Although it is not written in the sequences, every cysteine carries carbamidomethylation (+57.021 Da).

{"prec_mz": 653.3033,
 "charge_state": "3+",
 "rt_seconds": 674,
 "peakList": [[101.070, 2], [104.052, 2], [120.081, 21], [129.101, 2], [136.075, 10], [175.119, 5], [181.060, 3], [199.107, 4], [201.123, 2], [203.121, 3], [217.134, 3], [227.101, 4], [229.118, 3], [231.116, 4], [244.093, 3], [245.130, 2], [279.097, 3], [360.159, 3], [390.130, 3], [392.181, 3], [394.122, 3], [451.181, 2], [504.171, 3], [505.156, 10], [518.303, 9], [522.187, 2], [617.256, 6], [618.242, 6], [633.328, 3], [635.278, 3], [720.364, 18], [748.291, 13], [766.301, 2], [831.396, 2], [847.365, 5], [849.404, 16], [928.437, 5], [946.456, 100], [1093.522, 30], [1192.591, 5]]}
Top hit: QDYDLMVFPESDSQKR
Posterior probability: 99%
Mods: none
Share of listed intensity explained: 97%
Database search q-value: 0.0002
Precursor neutral mass: 1956.888 Da
Residues the ladder does not order: Q1-D2, Y3-D4, L5-M6, S13-K15
Peak assignments: 101.070: a1 | 104.052: M immonium | 120.081: F immonium | 136.075: Y immonium | 175.119: y1 | 199.107: internal PE-CO | 201.123: internal DL-CO | 203.121: internal MV-CO | 217.134: internal LM-CO | 227.101: internal PE | 229.118: internal DL | 231.116: internal MV | 244.093: b2 | 245.130: internal LM | 279.097: internal DY | 360.159: internal DLM | 390.130: b3-NH3 | 392.181: internal YDL | 394.122: internal DYD | 504.171: b4-H2O | 505.156: b4-NH3 | 518.303: y4 | 522.187: b4 | 617.256: b5-H2O | 618.242: b5-NH3 | 633.328: y5 | 720.364: y6 | 748.291: b6-H2O | 766.301: b6 | 831.396: y7-H2O | 847.365: b7-H2O | 849.404: y7 | 928.437: y8-H2O | 946.456: y8 | 1093.522: y9 | 1192.591: y10

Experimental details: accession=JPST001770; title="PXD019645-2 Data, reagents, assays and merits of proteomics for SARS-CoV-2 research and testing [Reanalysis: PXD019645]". The sample was digested using trypsin. The mass spectrometer used for acquisition was Orbitrap Fusion Lumos.